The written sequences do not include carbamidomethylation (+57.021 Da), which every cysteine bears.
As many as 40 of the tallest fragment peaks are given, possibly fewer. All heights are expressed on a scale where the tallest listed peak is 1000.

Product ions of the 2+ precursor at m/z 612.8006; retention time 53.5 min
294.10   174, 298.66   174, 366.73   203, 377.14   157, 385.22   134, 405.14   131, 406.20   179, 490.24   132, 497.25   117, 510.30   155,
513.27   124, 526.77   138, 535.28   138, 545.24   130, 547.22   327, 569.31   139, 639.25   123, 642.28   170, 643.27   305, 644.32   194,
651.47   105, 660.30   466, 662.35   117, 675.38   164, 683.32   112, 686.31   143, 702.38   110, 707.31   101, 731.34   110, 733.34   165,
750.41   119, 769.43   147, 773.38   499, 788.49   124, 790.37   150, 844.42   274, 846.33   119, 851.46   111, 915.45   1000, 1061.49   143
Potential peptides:
1) LAAQEM[Oxidation]LAAYAG (fairly confident, 90%)
Modified residues: oxidation on M6
Elemental formula: C53H85N13O18S
Intensity explained: 42%
Bond coverage: 5 of 11
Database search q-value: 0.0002
Protein's organism: Escherichia coli
Measured neutral mass: 1223.587 Da
Order not shown by the fragments: L1-E5, Y10-G12
Ion assignments: 405.14 internal-QEM[Oxidation] | 513.27 b5 | 642.28 b6-18 | 643.27 b6-17 | 660.30 b6 | 773.38 b7 | 844.42 b8 | 851.46 b9-64 | 915.45 b9 | 1061.49 b10-17

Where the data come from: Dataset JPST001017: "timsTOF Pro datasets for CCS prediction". Species sampled: Escherichia coli. Experimental condition: run type: fraction series; extract: tryptic digest, SCX StageTip fractionation; fraction: SCX fraction 2. Protease used: trypsin. Source instrument: timsTOF Pro.